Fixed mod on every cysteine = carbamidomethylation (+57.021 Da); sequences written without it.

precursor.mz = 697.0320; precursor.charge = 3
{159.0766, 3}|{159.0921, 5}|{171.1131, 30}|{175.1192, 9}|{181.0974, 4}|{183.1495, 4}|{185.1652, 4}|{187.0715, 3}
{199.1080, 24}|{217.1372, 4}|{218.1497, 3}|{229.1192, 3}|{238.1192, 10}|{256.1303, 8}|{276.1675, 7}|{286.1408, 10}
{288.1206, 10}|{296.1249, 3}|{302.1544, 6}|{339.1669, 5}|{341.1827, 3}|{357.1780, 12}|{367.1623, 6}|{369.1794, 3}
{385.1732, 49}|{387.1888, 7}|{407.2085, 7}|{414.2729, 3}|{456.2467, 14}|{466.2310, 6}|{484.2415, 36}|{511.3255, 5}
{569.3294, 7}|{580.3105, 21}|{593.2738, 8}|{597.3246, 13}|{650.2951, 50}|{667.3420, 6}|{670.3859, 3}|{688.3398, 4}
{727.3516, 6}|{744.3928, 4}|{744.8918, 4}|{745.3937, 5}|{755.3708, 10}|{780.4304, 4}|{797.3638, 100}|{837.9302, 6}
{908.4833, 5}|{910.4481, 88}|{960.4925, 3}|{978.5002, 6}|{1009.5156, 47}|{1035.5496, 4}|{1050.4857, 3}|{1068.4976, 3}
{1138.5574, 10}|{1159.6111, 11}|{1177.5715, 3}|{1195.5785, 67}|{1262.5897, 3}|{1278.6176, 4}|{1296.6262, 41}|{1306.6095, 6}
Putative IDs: {"AVMLWTLDPPERDAYLAK": 0.90}
Formula: C96H149N23O27S
Theoretical neutral mass: 2088.0714 Da
Explained intensity: 16%
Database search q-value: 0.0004
Order not shown by the fragments: T6-D8, P9-L16, A17-K18
Labelled peaks: 218.1497 = y2 +AK; 1159.6111 = y10; 580.3105 = y10^2+; 744.8918 = y13^2+ +TLD; 837.9302 = y14^2+ +W; 1009.5156 = y17^2+ +VML; 171.1131 = b2 +AV; 302.1544 = b3 +M; 159.0921 = imm(W); 745.3937 = y13^2+ M+1

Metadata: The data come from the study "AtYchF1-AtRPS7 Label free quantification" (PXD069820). The sample under study is from Arabidopsis thaliana. The sample: material: whole seedlings; time: 11 days old. The protein sample was treated with trypsin for digestion. Acquisition details: instrument Orbitrap Fusion Lumos, fragmentation HCD.